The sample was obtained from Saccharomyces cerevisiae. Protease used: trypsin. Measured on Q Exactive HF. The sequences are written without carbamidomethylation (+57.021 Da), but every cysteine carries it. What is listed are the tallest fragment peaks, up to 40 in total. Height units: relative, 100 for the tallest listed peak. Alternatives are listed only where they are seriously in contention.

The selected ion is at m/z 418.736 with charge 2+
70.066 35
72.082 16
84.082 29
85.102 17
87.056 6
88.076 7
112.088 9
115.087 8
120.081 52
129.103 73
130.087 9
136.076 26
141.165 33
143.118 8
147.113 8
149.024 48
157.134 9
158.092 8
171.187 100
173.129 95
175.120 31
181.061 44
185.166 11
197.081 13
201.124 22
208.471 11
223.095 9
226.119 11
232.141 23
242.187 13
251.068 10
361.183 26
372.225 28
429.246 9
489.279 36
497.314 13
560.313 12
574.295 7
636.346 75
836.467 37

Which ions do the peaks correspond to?
175.120 is y1, 232.141 is y2, 361.183 is y3, 489.279 is y4, 636.346 is y5, 201.124 is b2, 158.092 is y1-NH3, 173.129 is a2, 836.467 is p, 84.082 is imm K-NH3, 112.088 is imm R-NH3, 120.081 is imm F

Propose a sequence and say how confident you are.
SLFKEGR [near certain]

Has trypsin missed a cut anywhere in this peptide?
Count: 1. Location: after K4.

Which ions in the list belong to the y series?
y1, y2, y3, y4 and y5.